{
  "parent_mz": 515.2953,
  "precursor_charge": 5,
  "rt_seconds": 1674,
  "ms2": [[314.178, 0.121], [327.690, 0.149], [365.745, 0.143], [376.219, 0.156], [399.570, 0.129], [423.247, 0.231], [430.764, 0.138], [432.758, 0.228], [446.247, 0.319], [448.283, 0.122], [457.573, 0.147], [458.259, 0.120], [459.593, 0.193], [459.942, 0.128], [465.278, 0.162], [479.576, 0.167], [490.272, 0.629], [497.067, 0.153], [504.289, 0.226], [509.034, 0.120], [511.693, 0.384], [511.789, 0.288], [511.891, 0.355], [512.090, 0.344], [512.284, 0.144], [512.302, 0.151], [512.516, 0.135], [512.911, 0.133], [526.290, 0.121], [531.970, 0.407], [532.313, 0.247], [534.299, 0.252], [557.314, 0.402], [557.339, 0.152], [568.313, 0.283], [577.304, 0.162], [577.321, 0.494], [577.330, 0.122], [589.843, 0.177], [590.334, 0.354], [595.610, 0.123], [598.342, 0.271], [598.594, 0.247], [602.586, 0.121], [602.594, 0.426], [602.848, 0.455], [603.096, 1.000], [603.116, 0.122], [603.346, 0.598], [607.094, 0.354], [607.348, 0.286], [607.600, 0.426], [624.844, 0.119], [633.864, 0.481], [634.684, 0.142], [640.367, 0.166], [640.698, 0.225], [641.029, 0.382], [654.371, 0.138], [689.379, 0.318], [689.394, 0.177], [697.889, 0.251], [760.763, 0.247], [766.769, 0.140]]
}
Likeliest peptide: GSQRKPPLDAKQIEEARKVFKF
Assignment confidence: highly likely
Chemical formula: C116H190N34O32 | Calculated monoisotopic mass: 2571.4285 Da | Share of listed intensity explained: 39% | Source protein: Glutathione S-transferase A2 (Gsta2, P10648) | Residues whose order the peaks leave open: G1-K5, A10-K11, A16-F22
Interpreted peaks: 490.272 b9^2, 577.321 y9^2, 633.864 y10^2, 531.970 y13^3, 557.314 b5, 511.693 precursor-H2O^5, 641.029 y16^3 2nd isotope, 511.891 precursor-NH3^5, 512.090 precursor-NH3^5 isotope, 689.379 y11-NH3^2, 568.313 y9-H2O^2, 697.889 y11^2, 432.758 b8^2, 504.289 y8-NH3^2, 640.698 y16^3 isotope, 589.843 b11^2, 640.367 y16^3, 376.219 b7^2, 327.690 b6^2, 654.371 b6, 448.283 y7^2

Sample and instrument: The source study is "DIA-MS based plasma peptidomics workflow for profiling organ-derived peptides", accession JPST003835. The sample material stems from Mus musculus. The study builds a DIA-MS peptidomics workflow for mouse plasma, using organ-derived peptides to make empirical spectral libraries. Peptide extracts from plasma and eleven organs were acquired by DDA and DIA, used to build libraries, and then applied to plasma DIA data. Experimental condition: material: liver; extract: endogenous peptide extract. No protease was added before measurement. Instrument used: timsTOF HT.